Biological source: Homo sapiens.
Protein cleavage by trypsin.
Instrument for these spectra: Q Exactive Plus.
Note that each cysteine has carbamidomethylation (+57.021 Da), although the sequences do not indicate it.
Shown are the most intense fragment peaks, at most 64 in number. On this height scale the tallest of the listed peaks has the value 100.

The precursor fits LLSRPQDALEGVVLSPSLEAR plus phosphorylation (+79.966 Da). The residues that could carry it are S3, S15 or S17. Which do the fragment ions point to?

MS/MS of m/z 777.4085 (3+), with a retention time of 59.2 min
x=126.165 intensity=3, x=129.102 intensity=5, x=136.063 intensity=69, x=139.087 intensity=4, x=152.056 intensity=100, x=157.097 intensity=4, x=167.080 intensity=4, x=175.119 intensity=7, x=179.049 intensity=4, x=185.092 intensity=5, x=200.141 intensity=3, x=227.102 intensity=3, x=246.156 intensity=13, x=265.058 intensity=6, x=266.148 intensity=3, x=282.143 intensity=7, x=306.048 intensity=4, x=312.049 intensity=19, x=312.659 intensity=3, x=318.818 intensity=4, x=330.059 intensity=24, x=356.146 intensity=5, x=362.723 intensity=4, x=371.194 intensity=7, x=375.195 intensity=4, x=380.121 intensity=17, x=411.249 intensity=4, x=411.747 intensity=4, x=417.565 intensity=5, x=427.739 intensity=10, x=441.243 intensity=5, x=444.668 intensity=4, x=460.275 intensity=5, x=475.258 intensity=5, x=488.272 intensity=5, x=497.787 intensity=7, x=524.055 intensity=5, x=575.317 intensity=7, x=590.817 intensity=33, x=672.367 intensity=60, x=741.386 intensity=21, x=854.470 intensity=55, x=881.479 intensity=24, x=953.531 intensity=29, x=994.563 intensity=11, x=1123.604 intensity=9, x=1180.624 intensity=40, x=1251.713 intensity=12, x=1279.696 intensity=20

The signal assigned to y5 at 575.317 and y6 at 672.367 is compatible with S15 and not with S17. A fit to b11^2+ at 590.817, b8 at 881.479 and b11 at 1180.624 is obtained with S15 and not with S3. Modified at S15: LLSRPQDALEGVVLS[Phospho]PSLEAR.

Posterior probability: 0.99
What each peak is: 175.119 is y1; 246.156 is y2; 375.195 is y3; 575.317 is y5; 672.367 is y6; 881.479 is b8; 441.243 is b8^2+; 994.563 is b9; 497.787 is b9^2+; 1123.604 is b10; 1180.624 is b11; 590.817 is b11^2+; 1279.696 is b12; 741.386 is y7-98; 371.194 is y7-98^2+; 854.470 is y8-98; 427.739 is y8-98^2+; 953.531 is y9-98; 129.102 is GV-28 internal; 157.097 is GV internal; 167.080 is PS-18 internal; 185.092 is PS internal; 265.058 is S[Phospho]P internal